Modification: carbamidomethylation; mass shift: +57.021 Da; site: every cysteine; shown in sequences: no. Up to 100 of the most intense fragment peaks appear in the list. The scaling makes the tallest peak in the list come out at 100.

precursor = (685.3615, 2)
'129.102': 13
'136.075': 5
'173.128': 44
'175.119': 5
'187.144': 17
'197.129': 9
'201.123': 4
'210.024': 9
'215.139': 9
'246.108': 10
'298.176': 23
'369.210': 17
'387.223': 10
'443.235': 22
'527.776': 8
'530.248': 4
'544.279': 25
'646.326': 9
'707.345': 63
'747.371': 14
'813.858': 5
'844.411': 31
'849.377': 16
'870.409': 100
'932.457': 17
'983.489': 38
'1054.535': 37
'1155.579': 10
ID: LTTALYYTPNGR [0.50] / ITTALYYTPNGR [0.50]
Mass alone cannot separate the I and L versions.
Measured neutral mass: 1368.708 Da
Peak annotations, taking the likeliest candidate: 136.08 [Imm-Y]; 175.12 [y1]; 187.14 [a2]; 197.13 [b2-H2O]; 215.14 [b2]; 298.18 [b3-H2O]; 369.21 [b4-H2O]; 387.22 [b4]; 443.24 [y4]; 527.78 [y9^2+]; 544.28 [y5]; 707.35 [y6]; 870.41 [y7]; 983.49 [y8]; 1054.54 [y9]; 1155.58 [y10]

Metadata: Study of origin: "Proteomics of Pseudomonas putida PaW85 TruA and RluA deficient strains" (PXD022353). Sample species: Pseudomonas putida KT2440. Conditions of this sample: strain: PaW85 (KT2440 isogenic); material: whole cells; genotype: wild type; medium: M9 glucose + casamino acids; time: mid-log phase. The enzyme used for digestion was trypsin. MS/MS acquired on LTQ Orbitrap XL.